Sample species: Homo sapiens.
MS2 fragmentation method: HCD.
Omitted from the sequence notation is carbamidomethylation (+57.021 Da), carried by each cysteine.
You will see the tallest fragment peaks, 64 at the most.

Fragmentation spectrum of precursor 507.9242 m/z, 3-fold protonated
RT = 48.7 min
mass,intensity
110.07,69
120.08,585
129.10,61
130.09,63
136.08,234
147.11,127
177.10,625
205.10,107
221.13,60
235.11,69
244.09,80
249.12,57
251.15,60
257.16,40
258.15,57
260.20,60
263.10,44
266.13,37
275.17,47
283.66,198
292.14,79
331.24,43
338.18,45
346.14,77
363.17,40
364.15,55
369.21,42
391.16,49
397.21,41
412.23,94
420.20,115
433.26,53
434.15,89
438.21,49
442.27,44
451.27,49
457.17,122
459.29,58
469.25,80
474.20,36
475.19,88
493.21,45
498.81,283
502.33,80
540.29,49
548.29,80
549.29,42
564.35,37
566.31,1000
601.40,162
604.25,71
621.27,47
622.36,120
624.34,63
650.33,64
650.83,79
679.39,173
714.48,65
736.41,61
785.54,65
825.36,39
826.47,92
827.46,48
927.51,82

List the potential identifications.
GFQDFTFLPGHQK (99%)

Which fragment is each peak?
mz,ion
147.11,y1
275.17,y2
412.23,y3
469.25,y4
566.31,y5
283.66,y5^2
679.39,y6
927.51,y8
397.21,y10^3
205.10,b2
129.10,y1-18
130.09,y1-17
257.16,y2-18
258.15,y2-17
650.33,y11-18^2
650.83,y11-17^2
825.36,b7-18
177.10,a2
221.13,internal FT-28
235.11,internal DF-28
244.09,internal QD
249.12,internal FT
263.10,internal DF
266.13,internal HQ
292.14,internal PGH
346.14,internal DFT-18
364.15,internal DFT
391.16,internal FQD
420.20,internal PGHQ
110.07,imm(H)
120.08,imm(F)